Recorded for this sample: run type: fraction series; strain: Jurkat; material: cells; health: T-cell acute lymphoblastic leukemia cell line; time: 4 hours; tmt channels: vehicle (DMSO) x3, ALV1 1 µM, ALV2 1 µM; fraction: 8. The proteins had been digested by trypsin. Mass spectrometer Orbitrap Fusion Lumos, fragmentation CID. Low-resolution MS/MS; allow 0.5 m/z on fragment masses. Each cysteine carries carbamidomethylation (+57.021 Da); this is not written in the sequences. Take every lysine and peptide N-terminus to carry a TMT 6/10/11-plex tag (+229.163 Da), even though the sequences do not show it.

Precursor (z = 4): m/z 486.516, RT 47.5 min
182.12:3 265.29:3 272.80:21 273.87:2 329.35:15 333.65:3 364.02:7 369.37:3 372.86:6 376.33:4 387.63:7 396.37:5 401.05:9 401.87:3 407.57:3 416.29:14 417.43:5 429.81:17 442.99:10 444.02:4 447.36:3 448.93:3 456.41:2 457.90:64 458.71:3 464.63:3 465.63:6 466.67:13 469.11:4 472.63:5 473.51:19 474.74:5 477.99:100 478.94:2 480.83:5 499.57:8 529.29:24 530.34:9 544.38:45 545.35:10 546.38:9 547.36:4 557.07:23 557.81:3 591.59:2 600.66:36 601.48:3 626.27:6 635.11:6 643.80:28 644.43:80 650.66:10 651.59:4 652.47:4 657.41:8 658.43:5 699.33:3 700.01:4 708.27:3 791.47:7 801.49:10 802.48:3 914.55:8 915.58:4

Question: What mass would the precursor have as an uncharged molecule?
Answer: It is 1942.035 Da, since (m/z − 1.00728) × 4 gives that value.

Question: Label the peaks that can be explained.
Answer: 376.33 y1; 442.99 y5++; 499.57 y6++; 557.07 y7++; 600.66 y8++; 643.80 y9++; 429.81 y9+++; 529.29 b3; 657.41 b4; 329.35 b4++; 416.29 b2 or b6++

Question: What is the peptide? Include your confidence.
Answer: GELQSSDLFHHSK - almost certain

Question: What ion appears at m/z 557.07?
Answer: Peak at m/z 557.07, assigned y7++: the last 7 residues (DLFHHSK), charge 2+.